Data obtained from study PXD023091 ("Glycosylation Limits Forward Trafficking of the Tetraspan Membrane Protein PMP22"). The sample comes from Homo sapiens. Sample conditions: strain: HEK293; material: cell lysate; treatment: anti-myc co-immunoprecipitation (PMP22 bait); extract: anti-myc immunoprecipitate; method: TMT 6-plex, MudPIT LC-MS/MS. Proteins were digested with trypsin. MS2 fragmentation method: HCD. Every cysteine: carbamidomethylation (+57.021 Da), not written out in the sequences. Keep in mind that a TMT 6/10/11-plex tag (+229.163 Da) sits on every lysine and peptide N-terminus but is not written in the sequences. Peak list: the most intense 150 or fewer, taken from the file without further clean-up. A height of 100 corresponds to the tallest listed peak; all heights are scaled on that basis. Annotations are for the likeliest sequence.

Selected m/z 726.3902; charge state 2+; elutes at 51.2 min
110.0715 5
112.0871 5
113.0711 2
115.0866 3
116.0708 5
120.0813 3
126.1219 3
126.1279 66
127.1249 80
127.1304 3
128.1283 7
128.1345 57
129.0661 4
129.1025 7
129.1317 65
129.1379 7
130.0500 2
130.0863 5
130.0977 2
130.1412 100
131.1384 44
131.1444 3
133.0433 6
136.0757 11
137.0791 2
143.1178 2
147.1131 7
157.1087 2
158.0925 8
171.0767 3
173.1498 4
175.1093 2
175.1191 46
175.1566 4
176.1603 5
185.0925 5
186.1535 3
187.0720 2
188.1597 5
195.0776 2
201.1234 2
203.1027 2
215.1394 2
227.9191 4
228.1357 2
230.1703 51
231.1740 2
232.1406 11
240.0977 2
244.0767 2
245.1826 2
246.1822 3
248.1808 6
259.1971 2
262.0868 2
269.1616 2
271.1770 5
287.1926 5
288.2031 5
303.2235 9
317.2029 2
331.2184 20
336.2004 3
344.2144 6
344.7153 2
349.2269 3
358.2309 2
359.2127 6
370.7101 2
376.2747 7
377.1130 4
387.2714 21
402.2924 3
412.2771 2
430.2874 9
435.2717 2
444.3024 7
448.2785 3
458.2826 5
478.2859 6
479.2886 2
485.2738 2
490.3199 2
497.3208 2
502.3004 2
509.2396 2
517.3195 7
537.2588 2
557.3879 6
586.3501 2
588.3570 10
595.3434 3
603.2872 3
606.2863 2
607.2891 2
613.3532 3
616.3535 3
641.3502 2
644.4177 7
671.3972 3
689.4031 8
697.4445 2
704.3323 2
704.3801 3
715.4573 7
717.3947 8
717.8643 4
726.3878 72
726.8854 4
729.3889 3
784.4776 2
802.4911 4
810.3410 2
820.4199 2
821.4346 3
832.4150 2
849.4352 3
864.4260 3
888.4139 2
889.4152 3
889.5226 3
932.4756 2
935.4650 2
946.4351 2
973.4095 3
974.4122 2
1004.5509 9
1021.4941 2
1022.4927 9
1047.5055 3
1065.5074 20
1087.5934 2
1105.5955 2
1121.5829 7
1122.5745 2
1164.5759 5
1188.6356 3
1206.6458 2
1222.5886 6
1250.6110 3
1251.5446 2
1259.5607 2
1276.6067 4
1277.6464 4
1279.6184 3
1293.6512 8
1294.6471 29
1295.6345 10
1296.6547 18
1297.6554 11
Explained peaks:
y1 +R	175.1191
y2 +L	288.2031
y3 +V	387.2714
y4 +D	502.3004
y7 +TCT	864.4260
y8 +A	935.4650
y9 +S	1022.4927
b1 +T	331.2184
b2 +V	430.2874
b3 +S	517.3195
b4 +A	588.3570
b5 +T	689.4031
b6 +C	849.4352
b8 +TD	1065.5074
b9 +V	1164.5759
y1-H2O	157.1087
y1-NH3	158.0925
y2-NH3	271.1770
y4-NH3	485.2738
b2-H2O	412.2771
b5-H2O	671.3972
b7-H2O	932.4756
b8-H2O	1047.5055
a1	303.2235
a2	402.2924
a6	821.4346
prec++	726.3878
int. CTD	377.1130
imm(R-NH3)	112.0871
imm(C(cam))	133.0433
whole tag	230.1703
reporter	126.1219
reporter	126.1279
reporter	127.1249
reporter	127.1304
reporter	128.1283
reporter	128.1345
reporter	129.1317
reporter	129.1379
reporter	130.1412
reporter	131.1384
reporter	131.1444
whole tag isotope	231.1740
prec++ isotope	726.8854
Candidate peptides: {"TVSATCTDVLR": "99%"}
Formula: C57[13C]4H107N16[15N]O21S
Calculated monoisotopic mass: 1450.7653 Da
Share of listed intensity explained: 65%
Bonds covered: 10 of 10
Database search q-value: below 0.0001
Source protein: Coiled-coil domain-containing protein 14 (CCDC14, Q49A88)
Stretches of unproven order: none